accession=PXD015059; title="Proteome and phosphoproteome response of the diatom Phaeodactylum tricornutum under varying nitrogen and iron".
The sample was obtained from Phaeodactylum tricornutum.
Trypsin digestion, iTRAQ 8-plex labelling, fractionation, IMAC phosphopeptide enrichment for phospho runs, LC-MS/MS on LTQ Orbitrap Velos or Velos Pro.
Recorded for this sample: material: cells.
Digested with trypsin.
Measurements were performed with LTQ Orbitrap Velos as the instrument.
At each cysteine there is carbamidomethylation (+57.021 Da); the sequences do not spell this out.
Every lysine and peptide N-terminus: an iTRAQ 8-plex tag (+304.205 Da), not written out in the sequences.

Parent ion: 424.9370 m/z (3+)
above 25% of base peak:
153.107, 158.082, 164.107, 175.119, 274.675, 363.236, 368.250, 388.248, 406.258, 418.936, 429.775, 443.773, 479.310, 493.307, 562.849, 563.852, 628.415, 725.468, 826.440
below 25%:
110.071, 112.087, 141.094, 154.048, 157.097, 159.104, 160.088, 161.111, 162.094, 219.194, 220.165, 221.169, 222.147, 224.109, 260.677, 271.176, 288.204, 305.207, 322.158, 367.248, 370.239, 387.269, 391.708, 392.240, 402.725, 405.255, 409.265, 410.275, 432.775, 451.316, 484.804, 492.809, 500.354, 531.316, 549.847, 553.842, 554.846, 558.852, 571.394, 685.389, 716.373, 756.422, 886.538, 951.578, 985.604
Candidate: SRPGALVLR
Reliability: very strong, 99%
Formula: C49[13C]7H101N18[15N]O14 | Calculated mass: 1271.7981 Da | Precursor error: -7.0 ppm | Share of listed intensity explained: 49% | Backbone bonds with an ion: 8 of 8 | Species: Phaeodactylum tricornutum | Measured neutral mass: 1271.789 Da | Order not fixed by the main ion series: none
Peak labels: y(1)+ (175.119), y(2)+ (288.204), y(3)+ (387.269), y(4)+ (500.354), y(5)+ (571.394), y(6)+ (628.415), y(7)+ (725.468), y(7)++ (363.236), b(1)+ (392.240), b(2)++ (274.675), b(6)+ (886.538), b(6)++ (443.773), b(7)+ (985.604), b(7)++ (493.307), b(8)++ (549.847), y(2)-NH3+ (271.176), y(3)-NH3+ (370.239), y(8)-NH3++ (432.775), b(2)-NH3+ (531.316), b(4)-NH3+ (685.389), b(5)-NH3+ (756.422), b(7)-NH3++ (484.804), precursor-H2O+++ (418.936), imm. R-NH3 (112.087)